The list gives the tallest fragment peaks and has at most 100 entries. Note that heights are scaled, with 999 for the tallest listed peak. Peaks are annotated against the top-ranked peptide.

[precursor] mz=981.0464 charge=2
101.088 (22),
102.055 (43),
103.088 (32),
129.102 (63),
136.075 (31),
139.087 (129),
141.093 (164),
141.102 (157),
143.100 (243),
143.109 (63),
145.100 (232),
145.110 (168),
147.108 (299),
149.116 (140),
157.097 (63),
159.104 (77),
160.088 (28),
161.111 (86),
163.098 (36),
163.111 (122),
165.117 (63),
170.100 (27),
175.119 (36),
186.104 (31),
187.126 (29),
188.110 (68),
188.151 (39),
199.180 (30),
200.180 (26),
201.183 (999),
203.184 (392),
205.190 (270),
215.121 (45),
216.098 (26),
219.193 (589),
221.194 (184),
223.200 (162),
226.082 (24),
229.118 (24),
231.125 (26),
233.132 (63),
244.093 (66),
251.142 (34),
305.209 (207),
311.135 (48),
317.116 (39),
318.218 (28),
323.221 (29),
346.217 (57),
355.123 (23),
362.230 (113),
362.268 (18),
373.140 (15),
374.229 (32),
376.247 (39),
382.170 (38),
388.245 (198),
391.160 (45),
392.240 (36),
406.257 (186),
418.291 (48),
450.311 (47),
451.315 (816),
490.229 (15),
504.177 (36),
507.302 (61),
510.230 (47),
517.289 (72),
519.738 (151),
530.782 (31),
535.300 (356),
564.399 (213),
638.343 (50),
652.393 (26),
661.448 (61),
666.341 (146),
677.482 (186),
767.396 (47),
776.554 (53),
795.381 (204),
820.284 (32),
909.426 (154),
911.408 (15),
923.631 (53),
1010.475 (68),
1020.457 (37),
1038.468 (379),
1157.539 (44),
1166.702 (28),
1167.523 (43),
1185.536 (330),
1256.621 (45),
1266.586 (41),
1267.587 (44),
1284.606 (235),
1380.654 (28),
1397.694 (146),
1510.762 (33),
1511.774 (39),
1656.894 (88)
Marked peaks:
mz,ion
102.06,imm E
305.21,intact tag
391.16,int. NEF
406.26,b1
451.32,y1
490.23,int. NEFV
504.18,int. EMEN
507.30,a2
517.29,b2-H2O
535.30,b2
564.40,y2
638.34,a3
666.34,b3
677.48,y3
776.55,y4
795.38,b4
909.43,b5
1010.48,a6
1020.46,b6-H2O
1038.47,b6
1157.54,a7
1166.70,y7
1167.52,b7-H2O
1185.54,b7
1266.59,b8-H2O
1267.59,b8-NH3
1284.61,b8
1380.65,b9-NH3
1397.69,b9
1510.76,b10
1511.77,b10 isotope
Proposed peptide: (itraq8)-TEMENEFVLIK(itraq8) - 99%
Modified residues: an iTRAQ 8-plex tag on the N-terminus and an iTRAQ 8-plex tag on K11 | Chemical formula: C74[13C]14H145N19[15N]2O26S | Mass error: -0.9 ppm | Backbone bonds with an ion: 10 of 10 | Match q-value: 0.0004 | Residues whose order the peaks leave open: none

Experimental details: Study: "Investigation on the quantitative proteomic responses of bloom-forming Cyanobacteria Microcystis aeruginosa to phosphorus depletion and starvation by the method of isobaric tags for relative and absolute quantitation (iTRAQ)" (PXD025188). Biological source: Microcystis aeruginosa. Recorded for this sample: strain: FACHB-905; material: cells; medium: BG-11 with varied phosphorus; time: 7 days; mixed conditions: phosphorus 5.4 mg/L (2 replicates), 0.054 mg/L (3 replicates), 0 mg/L (3 replicates); fraction: SCX fraction 5. The sample was digested using trypsin. Recorded with HCD fragmentation (instrument: Q Exactive HF).